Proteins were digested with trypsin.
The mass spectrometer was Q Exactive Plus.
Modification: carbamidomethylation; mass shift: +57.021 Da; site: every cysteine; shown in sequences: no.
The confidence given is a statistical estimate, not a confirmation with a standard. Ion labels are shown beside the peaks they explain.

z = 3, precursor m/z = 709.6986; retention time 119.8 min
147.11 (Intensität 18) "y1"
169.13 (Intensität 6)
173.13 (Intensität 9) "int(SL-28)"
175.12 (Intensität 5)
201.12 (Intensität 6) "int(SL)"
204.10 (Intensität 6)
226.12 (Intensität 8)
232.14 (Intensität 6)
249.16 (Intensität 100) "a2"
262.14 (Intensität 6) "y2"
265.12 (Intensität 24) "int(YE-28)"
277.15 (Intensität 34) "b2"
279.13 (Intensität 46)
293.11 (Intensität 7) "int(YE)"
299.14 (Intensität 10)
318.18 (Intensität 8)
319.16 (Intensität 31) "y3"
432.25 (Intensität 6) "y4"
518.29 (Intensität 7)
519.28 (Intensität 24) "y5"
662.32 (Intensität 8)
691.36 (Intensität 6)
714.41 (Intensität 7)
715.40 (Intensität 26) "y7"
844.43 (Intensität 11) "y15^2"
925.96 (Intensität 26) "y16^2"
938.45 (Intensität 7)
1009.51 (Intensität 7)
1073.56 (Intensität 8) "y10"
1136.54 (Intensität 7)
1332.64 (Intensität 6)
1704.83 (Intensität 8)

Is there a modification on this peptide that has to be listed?
Yes. Modification(s): deamidation on N17.

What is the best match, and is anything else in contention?
LYYEESLRPNFPVSIGN(deam)K
Estimated confidence: 0.98

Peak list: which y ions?
y1, y2, y3, y4, y5, y7, y10, y15 and y16.

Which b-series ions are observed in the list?
b2.

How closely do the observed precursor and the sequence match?
The calculated m/z equals 709.6968; accordingly, the error equals +2.6 ppm.